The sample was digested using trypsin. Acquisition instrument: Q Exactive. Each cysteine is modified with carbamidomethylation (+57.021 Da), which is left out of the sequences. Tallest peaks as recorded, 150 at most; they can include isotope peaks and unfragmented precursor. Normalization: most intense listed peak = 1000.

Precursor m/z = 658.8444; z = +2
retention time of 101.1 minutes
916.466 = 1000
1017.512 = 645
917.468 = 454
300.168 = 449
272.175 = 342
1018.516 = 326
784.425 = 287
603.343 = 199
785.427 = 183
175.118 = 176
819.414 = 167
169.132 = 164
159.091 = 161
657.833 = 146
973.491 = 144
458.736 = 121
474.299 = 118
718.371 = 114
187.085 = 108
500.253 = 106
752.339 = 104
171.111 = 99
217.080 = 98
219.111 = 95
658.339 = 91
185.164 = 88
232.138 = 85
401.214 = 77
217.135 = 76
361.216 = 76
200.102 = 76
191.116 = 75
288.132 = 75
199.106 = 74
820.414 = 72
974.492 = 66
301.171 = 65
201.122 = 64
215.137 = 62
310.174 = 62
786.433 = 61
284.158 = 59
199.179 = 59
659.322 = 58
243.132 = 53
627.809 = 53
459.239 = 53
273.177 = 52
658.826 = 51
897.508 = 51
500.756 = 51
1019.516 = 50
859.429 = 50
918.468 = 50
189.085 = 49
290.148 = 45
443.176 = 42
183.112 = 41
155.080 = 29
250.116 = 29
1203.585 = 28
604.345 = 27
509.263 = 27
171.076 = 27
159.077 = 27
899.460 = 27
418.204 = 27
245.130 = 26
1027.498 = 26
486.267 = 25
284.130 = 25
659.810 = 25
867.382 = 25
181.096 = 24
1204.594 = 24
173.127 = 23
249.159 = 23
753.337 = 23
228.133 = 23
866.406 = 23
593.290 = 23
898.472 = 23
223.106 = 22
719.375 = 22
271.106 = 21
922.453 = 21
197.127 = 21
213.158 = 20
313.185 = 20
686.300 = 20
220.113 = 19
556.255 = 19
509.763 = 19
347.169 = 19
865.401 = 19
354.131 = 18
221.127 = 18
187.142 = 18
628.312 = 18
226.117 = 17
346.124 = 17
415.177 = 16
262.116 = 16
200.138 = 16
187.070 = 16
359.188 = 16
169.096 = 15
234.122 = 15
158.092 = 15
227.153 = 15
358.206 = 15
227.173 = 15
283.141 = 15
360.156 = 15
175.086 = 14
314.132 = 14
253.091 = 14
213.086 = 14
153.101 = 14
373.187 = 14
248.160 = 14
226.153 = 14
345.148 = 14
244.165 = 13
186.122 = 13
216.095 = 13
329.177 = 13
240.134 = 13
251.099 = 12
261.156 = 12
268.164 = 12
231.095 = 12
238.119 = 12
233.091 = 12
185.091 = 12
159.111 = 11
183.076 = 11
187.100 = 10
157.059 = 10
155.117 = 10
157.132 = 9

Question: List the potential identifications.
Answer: IWTPTDELSVR
Posterior probability: 99%
Alternatives: n/a

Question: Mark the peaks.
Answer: 175.118 [y(1)], 361.216 [y(3)], 474.299 [y(4)], 603.343 [y(5)], 718.371 [y(6)], 819.414 [y(7)], 916.466 [y(8)], 458.736 [y(8) 2+], 1017.512 [y(9)], 509.263 [y(9) 2+], 1203.585 [y(10)], 300.168 [b(2)], 401.214 [b(3)], 158.092 [y(1)-NH3], 500.253 [y(9)-H2O 2+], 593.290 [y(10)-H2O 2+], 272.175 [a(2)], 171.111 [internal-TP-CO], 173.127 [internal-LS-CO], 181.096 [internal-TP-H2O], 183.112 [internal-LS-H2O], 189.085 [internal-TD-CO], 199.106 [internal-TP], 201.122 [internal-LS], 215.137 [internal-EL-CO], 217.080 [internal-TD], 243.132 [internal-EL], 288.132 [internal-WT], 314.132 [internal-PTD], 346.124 [internal-TDE], 415.177 [internal-TPTD], 443.176 [internal-PTDE], 556.255 [internal-PTDEL], 159.091 [imm W], 273.177 [a(2) iso1], 301.171 [b(2) iso1], 459.239 [y(8) 2+ iso1], 500.756 [y(9)-H2O 2+ iso1], 509.763 [y(9) 2+ iso1], 604.345 [y(5) iso1], 719.375 [y(6) iso1], 820.414 [y(7) iso1], 917.468 [y(8) iso1], 918.468 [y(8) iso2], 1018.516 [y(9) iso1], 1019.516 [y(9) iso2], 1204.594 [y(10) iso1]

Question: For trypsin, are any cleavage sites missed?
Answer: Count: 0.